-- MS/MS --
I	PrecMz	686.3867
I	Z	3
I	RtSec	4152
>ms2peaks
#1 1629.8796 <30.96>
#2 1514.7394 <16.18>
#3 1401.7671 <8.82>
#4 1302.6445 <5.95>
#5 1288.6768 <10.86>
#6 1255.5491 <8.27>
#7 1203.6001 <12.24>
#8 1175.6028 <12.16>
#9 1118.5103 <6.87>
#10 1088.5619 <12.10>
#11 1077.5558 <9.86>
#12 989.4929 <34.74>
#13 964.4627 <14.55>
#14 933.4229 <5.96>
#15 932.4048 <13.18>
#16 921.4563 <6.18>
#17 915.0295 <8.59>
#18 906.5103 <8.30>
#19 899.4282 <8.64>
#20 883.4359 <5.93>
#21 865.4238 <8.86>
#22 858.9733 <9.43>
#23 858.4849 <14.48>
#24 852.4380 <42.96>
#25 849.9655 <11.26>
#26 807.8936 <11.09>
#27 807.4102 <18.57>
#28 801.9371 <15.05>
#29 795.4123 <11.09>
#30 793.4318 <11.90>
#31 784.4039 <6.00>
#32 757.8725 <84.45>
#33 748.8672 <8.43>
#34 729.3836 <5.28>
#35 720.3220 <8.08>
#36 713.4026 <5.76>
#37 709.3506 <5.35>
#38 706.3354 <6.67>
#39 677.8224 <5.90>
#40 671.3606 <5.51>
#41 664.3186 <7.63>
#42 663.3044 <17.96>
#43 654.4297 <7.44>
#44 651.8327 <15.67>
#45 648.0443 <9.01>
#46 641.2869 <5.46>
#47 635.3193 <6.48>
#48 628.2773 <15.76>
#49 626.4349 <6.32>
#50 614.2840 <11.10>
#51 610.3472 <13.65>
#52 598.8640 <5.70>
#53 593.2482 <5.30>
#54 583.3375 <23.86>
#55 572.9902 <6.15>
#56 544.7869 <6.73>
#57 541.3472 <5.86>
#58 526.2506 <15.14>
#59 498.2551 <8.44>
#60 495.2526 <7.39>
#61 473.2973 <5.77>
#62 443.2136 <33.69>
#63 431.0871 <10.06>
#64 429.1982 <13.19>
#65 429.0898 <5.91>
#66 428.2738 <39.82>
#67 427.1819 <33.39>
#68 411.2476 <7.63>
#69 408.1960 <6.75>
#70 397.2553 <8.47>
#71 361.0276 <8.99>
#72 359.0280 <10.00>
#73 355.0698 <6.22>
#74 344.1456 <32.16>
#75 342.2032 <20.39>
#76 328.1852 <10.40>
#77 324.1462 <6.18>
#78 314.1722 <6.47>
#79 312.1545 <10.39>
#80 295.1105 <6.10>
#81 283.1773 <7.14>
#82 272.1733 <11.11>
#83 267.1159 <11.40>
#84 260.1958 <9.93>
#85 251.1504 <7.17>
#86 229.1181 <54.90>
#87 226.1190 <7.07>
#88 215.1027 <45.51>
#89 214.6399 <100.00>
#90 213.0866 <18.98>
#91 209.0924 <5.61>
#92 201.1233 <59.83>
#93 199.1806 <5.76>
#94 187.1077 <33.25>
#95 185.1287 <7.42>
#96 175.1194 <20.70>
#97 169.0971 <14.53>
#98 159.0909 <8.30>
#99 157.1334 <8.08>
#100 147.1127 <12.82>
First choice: DILIQYDRTLLVADPRR [confident, 99%]
Molecular formula: C91H153N27O27
Cleavages seen: 9 of 16
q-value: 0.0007
Source protein: Small ribosomal subunit protein uS9 (Rps16, P14131)
Observed mass: 2056.138 Da
Ion assignments:
175.12,y1
201.12,a2
214.64,y3^2+
229.12,b2
342.20,b3
411.25,y3-NH3
428.27,y3
583.34,b5
598.86,y10^2+
610.35,y15^3+
648.04,y16^3+
713.40,y6
729.38,b6-NH3
793.43,y13-NH3^2+
801.94,y13^2+
849.97,y14-NH3^2+
858.48,y14^2+
906.51,y15-NH3^2+
915.03,y15^2+
1629.88,b14
Another precursor seems to contribute: VDIDVPDVDVHGPDWHLK (3+), giving y1 147.11, b2 215.10, y2 260.20, b3 328.19, y3 397.26, b4 443.21, y6 795.41, y7 852.44, y8 989.49, y9 1088.56, y13 1514.74

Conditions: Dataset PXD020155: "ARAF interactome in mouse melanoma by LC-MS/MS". The sample derives from Mus musculus. Conditions of this sample: strain: NRAS-mutated mouse melanoma cells; material: cultured melanoma cells; medium: HAM F-12 with 10% fetal bovine serum; extract: anti-ARAF immunoprecipitation, on-bead tryptic digest. Proteins were subjected to digestion with trypsin. Fragmentation was carried out by HCD, with Q Exactive HF-X as the instrument.